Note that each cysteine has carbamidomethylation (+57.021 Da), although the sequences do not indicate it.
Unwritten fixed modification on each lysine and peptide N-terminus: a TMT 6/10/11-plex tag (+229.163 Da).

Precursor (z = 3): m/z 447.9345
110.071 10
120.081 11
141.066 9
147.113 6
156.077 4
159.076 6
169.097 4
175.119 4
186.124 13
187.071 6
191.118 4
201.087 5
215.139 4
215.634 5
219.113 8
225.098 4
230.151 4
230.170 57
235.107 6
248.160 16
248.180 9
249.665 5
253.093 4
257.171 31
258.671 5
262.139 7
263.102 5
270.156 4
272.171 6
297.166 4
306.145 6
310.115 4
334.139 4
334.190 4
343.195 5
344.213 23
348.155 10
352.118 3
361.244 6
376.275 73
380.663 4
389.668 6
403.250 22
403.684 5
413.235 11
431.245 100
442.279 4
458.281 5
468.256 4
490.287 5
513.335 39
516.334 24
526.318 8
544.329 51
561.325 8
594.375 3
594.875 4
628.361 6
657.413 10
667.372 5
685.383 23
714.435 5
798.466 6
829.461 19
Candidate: NSIIGDHK [99%]
Chemical formula: C53[13C]8H102N14[15N]2O17
Monoisotopic mass: 1340.7818 Da
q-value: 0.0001
From protein: Meprin A subunit beta (Mep1b, Q61847)
Position in protein: 63-70
Protein's organism: Mus musculus
Precursor neutral mass: 1340.782 Da
Order taken from the database: none
Marked peaks:
110.071,imm. H
225.098,int(DH-CO)
230.170,whole tag
253.093,int(DH)
257.171,y2^2
310.115,int(GDH)
334.190,y4-H2O^2
343.195,y4^2
344.213,b1
376.275,y1
403.250,a2
413.235,b2-H2O
431.245,b2
513.335,y2
516.334,a3
526.318,b3-H2O
544.329,b3
628.361,y3
657.413,b4
667.372,y4-H2O
685.383,y4
714.435,b5
798.466,y5
829.461,b6

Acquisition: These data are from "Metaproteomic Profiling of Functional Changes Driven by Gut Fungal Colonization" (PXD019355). The sample was taken from Mus musculus. Sample details: material: jejunal tissue. The enzyme used for digestion was trypsin. Acquisition: HCD on Orbitrap Fusion Lumos.